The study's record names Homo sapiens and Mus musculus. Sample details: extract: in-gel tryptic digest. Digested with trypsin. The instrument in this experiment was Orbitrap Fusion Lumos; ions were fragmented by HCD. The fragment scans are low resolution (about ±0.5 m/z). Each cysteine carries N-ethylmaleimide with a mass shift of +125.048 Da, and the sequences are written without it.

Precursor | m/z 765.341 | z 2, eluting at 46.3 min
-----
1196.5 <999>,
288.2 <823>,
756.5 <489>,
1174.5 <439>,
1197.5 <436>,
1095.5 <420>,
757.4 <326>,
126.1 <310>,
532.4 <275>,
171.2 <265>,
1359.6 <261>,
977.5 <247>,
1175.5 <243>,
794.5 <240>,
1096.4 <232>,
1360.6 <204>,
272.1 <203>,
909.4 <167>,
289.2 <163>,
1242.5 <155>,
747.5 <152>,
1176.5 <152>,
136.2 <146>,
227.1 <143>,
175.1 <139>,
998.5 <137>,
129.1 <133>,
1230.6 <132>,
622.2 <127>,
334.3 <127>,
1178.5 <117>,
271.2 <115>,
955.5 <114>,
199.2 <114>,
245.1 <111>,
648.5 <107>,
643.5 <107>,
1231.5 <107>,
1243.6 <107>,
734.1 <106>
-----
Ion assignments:
- y1 +R, 175.1
- y2 +L, 288.2
- y4 +ED, 532.4
- y6 +FD, 794.5
- y7 +D, 909.4
- y9 +GE, 1095.5
- y10 +T, 1196.5
- y11 +Y, 1359.6
- b1 +[Acetyl]-K, 171.2
- b2 +Y, 334.3
- b8, 998.5
- b10 +ED, 1242.5
- y2-NH3, 271.2
- y10-H2O, 1178.5
- parent-H2O^2, 756.5
- immonium Y, 136.2
- y9 iso1, 1096.4
- y10 iso1, 1197.5
- b10 iso1, 1243.6
- y11 iso1, 1360.6
Shortlist:
1) [Acetyl]-KYTGEDFDEDLR (prob. 90%)
Elemental formula: C66H96N16O26; Monoisotopic mass: 1528.6682 Da; Intensity explained: 62%; Backbone bonds with an ion: 8 of 11; Residues the ladder does not order: G4-E5, F7-D8, E9-D10